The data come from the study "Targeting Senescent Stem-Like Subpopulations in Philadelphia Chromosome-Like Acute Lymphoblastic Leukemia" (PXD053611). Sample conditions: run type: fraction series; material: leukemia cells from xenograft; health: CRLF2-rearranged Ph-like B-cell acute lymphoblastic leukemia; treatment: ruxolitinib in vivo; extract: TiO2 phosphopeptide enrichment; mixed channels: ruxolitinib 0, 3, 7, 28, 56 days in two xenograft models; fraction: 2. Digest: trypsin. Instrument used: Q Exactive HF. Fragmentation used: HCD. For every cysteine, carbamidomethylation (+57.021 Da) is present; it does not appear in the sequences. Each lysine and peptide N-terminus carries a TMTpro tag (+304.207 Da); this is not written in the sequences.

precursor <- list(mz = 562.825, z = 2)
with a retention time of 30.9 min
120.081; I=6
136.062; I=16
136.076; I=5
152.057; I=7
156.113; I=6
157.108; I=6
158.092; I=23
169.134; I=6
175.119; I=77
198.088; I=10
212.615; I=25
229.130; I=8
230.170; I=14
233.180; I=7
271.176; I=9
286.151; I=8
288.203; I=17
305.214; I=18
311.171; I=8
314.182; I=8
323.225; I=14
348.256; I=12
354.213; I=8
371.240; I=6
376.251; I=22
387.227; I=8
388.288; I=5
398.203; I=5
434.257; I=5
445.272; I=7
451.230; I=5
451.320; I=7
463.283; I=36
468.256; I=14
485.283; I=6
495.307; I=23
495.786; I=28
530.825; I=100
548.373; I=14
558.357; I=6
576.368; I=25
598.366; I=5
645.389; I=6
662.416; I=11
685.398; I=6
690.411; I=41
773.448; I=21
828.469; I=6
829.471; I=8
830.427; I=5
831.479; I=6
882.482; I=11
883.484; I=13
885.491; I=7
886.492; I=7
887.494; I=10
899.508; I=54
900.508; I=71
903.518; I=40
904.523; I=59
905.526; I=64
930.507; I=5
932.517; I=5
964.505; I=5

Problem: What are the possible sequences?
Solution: ASINM[Oxidation]LR
Est. probability: 99%

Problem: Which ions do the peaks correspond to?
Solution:
m/z 157.108: y1-H2O
m/z 158.092: y1-NH3
m/z 175.119: y1
m/z 271.176: y2-NH3
m/z 288.203: y2
m/z 305.214: intact tag
m/z 348.256: a1
m/z 371.240: y3-CH4SO
m/z 376.251: b1
m/z 445.272: b2-H2O
m/z 463.283: b2
m/z 485.283: y4-CH4SO
m/z 530.825: prec-CH4SO++
m/z 548.373: a3
m/z 558.357: b3-H2O
m/z 576.368: b3
m/z 598.366: y5-CH4SO
m/z 662.416: a4
m/z 685.398: y6-CH4SO
m/z 690.411: b4
m/z 773.448: b5-CH4SO
m/z 932.517: b6-H2O

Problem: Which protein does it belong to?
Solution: Large ribosomal subunit protein uL30 (Rpl7, P14148), residues 150 to 156.

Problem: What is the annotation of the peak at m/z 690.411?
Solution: The peak at m/z 690.411 comes from b4, that is, the first 4 residues (ASIN), charge 1+.